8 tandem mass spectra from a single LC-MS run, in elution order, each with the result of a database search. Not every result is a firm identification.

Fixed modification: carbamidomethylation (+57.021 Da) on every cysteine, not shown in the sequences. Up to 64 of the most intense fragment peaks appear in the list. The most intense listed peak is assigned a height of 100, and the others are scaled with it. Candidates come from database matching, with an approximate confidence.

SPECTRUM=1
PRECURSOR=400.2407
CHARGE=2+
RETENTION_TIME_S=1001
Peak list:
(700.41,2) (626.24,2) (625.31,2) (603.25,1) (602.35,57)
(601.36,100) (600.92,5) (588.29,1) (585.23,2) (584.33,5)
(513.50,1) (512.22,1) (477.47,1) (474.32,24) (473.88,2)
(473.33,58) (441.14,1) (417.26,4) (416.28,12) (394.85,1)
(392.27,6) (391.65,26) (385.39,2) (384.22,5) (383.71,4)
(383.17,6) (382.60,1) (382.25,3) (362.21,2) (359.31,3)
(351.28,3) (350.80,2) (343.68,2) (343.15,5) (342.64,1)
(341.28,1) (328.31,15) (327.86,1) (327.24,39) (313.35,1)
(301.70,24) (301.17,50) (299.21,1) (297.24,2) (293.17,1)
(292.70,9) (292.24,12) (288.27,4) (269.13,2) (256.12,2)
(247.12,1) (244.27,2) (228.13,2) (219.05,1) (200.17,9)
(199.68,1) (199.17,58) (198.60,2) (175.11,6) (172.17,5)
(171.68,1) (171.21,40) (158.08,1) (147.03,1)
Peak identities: 171.21 -> a2 | 175.11 -> y1 | 199.17 -> b2 | 288.27 -> y2 | 301.17 -> y6²⁺ | 327.24 -> b3 | 350.80 -> y7²⁺ | 359.31 -> y3 | 384.22 -> b4 | 416.28 -> y4 | 417.26 -> y4 iso1 | 473.33 -> y5 | 584.33 -> y6-NH3 | 585.23 -> y6-NH3 iso1 | 601.36 -> y6
Rank 1: VVQGGALR
Reliability: very strong

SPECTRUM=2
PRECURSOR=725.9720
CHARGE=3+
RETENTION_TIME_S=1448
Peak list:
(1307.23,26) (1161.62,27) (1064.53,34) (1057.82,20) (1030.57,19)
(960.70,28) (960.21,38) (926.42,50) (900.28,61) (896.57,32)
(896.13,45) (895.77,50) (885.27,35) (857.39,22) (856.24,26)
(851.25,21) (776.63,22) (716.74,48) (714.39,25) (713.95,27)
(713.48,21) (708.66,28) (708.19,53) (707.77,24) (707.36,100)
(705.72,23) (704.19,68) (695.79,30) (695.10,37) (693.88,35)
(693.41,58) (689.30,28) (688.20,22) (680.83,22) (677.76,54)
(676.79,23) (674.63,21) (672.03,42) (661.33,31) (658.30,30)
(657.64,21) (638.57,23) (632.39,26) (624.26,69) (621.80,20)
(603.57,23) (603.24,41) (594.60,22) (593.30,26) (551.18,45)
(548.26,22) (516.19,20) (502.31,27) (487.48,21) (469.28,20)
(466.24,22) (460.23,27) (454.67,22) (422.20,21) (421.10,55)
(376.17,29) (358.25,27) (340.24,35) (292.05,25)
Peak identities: no assignments
Rank 1: no confident match

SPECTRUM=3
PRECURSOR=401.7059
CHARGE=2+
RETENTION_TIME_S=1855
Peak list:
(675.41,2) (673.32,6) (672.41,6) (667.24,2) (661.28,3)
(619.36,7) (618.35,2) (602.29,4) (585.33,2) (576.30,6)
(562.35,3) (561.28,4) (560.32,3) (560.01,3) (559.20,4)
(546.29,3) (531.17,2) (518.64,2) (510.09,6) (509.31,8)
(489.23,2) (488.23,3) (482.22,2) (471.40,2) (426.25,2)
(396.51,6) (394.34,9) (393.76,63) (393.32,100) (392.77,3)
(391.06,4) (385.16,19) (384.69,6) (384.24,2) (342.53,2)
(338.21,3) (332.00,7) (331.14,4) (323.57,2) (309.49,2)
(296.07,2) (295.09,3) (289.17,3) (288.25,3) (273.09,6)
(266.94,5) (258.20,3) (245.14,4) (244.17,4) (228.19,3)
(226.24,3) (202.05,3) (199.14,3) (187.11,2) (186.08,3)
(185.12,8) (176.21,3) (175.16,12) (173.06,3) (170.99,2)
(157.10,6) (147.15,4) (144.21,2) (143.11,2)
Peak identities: no assignments
Rank 1: unknown

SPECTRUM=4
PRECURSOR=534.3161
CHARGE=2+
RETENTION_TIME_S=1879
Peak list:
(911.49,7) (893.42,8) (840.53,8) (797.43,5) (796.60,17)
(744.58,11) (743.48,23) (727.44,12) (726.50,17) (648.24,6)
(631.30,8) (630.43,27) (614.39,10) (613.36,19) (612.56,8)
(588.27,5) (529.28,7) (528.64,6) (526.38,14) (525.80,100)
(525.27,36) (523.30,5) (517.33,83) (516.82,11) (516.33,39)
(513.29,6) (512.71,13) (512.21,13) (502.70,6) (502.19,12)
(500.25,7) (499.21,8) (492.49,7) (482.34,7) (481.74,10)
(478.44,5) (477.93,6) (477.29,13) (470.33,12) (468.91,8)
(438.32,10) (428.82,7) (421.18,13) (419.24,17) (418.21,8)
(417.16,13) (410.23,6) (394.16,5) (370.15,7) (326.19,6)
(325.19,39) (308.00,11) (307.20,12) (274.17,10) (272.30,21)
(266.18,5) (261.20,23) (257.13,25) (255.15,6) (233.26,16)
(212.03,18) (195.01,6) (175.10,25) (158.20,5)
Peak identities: 158.20 -> y1-NH3 | 175.10 -> y1 | 195.01 -> b2-NH3 | 212.03 -> b2 | 255.15 -> y2-NH3 | 272.30 -> y2 | 307.20 -> b3-H2O | 325.19 -> b3 | 421.18 -> b4-NH3 | 428.82 -> y7²⁺ | 438.32 -> b4 | 477.29 -> y8²⁺ | 525.80 -> precursor-H2O²⁺ | 529.28 -> y4 | 613.36 -> y5-NH3 | 614.39 -> y5-NH3 iso1 | 630.43 -> y5 | 631.30 -> y5 iso1 | 743.48 -> y6 | 744.58 -> y6 iso1 | 796.60 -> b7 | 797.43 -> b7 iso1 | 893.42 -> b8
Rank 1: NPLLTTRPR
Reliability: strong

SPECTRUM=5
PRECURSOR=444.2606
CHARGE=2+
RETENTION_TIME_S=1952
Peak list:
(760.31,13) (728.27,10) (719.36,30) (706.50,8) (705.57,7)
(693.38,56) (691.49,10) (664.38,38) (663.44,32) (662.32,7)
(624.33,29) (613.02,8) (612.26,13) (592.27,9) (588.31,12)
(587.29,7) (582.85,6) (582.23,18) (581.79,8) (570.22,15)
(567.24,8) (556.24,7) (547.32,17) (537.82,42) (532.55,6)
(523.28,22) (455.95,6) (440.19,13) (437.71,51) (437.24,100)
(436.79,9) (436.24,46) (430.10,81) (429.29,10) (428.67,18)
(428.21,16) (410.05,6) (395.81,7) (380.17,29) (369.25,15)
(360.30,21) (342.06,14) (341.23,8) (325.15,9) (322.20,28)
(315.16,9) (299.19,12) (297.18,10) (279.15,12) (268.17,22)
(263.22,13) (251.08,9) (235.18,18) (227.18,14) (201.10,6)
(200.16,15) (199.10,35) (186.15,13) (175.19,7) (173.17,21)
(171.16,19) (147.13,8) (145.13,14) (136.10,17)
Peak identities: no assignments
Rank 1: unassigned

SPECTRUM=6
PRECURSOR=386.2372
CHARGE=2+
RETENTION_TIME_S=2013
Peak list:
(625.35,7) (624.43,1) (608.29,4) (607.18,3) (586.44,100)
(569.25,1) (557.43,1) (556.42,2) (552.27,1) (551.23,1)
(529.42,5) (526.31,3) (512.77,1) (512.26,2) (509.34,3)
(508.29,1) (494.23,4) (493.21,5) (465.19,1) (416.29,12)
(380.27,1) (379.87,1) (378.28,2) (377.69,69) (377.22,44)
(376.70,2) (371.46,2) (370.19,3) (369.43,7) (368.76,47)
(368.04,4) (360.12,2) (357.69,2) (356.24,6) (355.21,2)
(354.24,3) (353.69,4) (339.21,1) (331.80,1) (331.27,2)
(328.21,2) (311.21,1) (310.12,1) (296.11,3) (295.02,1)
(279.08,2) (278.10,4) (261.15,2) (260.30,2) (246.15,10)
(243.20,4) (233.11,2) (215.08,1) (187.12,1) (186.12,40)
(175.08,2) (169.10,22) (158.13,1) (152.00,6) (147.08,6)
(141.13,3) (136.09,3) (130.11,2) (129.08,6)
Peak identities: 147.08 -> y1 | 169.10 -> b2-NH3 | 186.12 -> b2 | 243.20 -> b3 | 246.15 -> y2 | 328.21 -> a4 | 356.24 -> b4 | 377.69 -> precursor-H2O²⁺ | 416.29 -> y4 | 509.34 -> b6-NH3 | 526.31 -> b6 | 529.42 -> y5 | 586.44 -> y6 | 608.29 -> b7-NH3 | 625.35 -> b7
Rank 1: GQGIGIVK
Reliability: strong

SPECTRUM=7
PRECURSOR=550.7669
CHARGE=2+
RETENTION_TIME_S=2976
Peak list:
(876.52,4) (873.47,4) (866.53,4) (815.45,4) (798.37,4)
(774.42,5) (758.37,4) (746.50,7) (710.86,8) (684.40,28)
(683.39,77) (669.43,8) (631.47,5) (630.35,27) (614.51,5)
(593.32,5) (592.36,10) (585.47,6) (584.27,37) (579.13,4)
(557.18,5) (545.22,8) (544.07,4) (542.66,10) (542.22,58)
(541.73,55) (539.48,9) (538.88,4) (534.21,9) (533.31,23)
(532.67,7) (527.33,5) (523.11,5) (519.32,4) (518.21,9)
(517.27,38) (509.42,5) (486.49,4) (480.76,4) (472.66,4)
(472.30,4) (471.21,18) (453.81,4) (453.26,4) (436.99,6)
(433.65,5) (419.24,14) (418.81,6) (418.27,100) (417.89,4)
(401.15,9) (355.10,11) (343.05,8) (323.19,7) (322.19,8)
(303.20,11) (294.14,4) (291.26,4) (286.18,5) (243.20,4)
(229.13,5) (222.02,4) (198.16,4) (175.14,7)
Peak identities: no assignments
Rank 1: no peptide assigned

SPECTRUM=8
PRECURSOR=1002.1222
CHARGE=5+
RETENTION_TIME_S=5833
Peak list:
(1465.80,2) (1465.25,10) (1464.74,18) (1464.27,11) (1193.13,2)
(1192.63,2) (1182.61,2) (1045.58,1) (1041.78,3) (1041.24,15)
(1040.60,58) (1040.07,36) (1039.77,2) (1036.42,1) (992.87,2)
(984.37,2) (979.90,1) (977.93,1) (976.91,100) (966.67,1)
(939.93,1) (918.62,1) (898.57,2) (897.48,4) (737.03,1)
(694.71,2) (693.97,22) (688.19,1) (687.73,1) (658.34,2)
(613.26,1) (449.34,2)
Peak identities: no assignments
Rank 1: none found

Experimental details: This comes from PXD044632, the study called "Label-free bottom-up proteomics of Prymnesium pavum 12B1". The sample was obtained from Prymnesium parvum. Sample conditions: strain: 12B1; material: lyophilized cell pellet; extract: tryptic peptides (urea/SDS lysate). Proteins were digested with trypsin. Spectra were recorded on Orbitrap Fusion using CID fragmentation. The fragment scans are low resolution (about ±0.5 m/z).